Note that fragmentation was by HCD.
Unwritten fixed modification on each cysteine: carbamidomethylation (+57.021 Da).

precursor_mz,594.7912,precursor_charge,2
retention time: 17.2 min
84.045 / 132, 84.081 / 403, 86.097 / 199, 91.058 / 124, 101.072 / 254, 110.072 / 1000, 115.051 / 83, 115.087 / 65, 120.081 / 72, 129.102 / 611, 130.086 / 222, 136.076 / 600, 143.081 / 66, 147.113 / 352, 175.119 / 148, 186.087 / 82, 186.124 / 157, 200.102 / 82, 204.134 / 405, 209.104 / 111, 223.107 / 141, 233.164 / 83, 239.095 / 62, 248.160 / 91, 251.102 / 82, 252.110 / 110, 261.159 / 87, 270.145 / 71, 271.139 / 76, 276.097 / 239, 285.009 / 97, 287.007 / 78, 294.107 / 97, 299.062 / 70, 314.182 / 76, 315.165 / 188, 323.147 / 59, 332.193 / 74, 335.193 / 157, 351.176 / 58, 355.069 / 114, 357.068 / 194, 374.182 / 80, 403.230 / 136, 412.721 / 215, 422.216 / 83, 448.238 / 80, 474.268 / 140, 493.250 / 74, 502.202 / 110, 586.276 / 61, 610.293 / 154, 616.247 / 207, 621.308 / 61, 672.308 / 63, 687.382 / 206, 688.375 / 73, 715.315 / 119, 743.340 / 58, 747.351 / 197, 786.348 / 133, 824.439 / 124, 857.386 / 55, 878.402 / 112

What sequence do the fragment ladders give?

The precursor ion (m/z 594.7912, charge 2+) has a neutral mass of 1187.568 Da.

Reading the y ions from the C-terminus, with water plus a proton (19.018) as the start:
y1 147.113: +128.095 = K
y2 204.134: +57.021 = G
y3 332.193: +128.059 = Q
y4 403.230: +71.037 = A
y5 474.268: +71.038 = A
y7 687.382: +213.114 = tentatively G + R, or N + V, order unknown
y8 824.439: +137.057 = H
Whole peptide (MH+) minus the last y ion: 364.14 = a stretch of undetermined residues

b ions in order from the N-terminus, measured from a proton (1.007):
b ion 294.107: +293.100 = a stretch of undetermined residues
b ion 502.202: +208.095 = tentatively A + H, order unknown
b ion 616.247: +114.045 = N
b ion 715.315: +99.068 = V
b ion 786.348: +71.033 = A
b ion 857.386: +71.038 = A
The last b ion falls 313.18 short of MH+ minus water, which corresponds to a stretch of undetermined residues

Given the precursor mass, the b ion at 294.107 and the y ion at 824.439 break bonds that are 71.04 apart: A

Reading, N- to C-terminus: {293.100}AHNVAAQGK (unresolved stretches are given as masses).

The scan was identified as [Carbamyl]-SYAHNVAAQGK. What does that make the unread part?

The gap of 293.100 is [Carbamyl]-SY, calculated 293.101.
The peptide's calculated mass is 1187.568 Da.

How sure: 99%
Labelled peaks: 147.11 is y1 +K; 204.13 is y2 +G; 332.19 is y3 +Q; 403.23 is y4 +A; 474.27 is y5 +A; 687.38 is y7 +NV; 824.44 is y8 +H; 412.72 is y8++; 448.24 is y9++ +A; 294.11 is b2 +[Carbamyl]-SY; 502.20 is b4 +AH; 616.25 is b5 +N; 715.32 is b6 +V; 786.35 is b7 +A; 857.39 is b8 +A; 129.10 is y1-H2O; 130.09 is y1-NH3; 186.12 is y2-H2O; 314.18 is y3-H2O; 315.17 is y3-NH3; 276.10 is b2-H2O; 586.28 is prec-NH3++; 115.09 is AA-CO internal; 143.08 is AA internal; 186.09 is QG internal; 200.10 is AQ internal; 209.10 is AH internal; 252.11 is HN internal; 271.14 is AAQ internal; 323.15 is AHN internal; 351.18 is HNV internal; 422.22 is AHNV internal; 84.05 is immonium Q-NH3; 84.08 is immonium K-NH3; 101.07 is immonium Q; 110.07 is immonium H; 136.08 is immonium Y